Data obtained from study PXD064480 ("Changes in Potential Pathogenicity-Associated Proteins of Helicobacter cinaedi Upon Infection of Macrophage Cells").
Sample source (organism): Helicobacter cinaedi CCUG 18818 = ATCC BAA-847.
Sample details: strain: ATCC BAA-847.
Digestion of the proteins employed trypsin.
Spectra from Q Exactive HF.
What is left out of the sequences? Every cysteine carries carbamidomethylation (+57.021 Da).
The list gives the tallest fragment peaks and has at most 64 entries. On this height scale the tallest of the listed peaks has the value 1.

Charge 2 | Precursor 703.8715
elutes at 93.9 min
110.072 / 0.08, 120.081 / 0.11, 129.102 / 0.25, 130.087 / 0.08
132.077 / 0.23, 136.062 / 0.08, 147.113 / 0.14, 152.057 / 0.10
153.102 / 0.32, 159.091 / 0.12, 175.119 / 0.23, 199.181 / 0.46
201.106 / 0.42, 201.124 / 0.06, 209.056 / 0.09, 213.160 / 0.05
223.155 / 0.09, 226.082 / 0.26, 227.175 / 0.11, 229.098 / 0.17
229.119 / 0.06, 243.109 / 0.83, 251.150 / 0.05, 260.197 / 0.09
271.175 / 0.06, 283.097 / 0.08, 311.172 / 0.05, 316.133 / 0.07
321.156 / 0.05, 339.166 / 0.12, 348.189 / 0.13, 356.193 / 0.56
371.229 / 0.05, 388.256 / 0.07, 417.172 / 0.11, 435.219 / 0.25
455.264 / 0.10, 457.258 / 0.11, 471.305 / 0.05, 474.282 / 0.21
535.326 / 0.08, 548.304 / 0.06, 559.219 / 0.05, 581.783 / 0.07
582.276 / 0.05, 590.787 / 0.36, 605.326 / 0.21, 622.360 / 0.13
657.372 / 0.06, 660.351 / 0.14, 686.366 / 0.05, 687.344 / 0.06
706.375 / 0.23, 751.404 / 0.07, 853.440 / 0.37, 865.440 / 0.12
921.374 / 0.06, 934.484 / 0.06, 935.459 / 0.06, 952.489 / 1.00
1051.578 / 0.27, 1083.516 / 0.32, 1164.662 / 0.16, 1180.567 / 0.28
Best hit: LIPMSNESFQLK
Probability correct: 99%
Elemental formula: C63H103N15O19S; Calculated mass: 1405.7275 Da; Matched intensity: 29%; Protein match: Cytolethal distending toxin subunit A (HCBAA847_0732, A0AAI8MLM7); Residues: 205-216; Species: Helicobacter cinaedi; Order not fixed by the main ion series: M4-S5
Ions assigned: 120.08 Imm-F; 129.10 y1-H2O; 130.09 y1-NH3; 147.11 y1; 199.18 a2; 227.18 b2; 260.20 y2; 316.13 PMS internal; 371.23 y3-NH3; 388.26 y3; 535.33 y4; 559.22 PMSNE internal; 581.78 y10-H2O++; 582.28 y10-NH3++; 590.79 y10++; 605.33 y5-NH3; 622.36 y5; 751.40 y6; 865.44 y7; 1083.52 y9; 1180.57 y10
Further peaks fit a co-eluting peptide: NQLVVFTGLSGSGK, charge 2, m/z 703.89; its peaks: 243.11 b2; 348.19 y4; 356.19 b3; 435.22 y5; 455.26 b4; 548.30 y6; 706.38 y8; 853.44 y9; 1051.58 y11; 1164.66 y12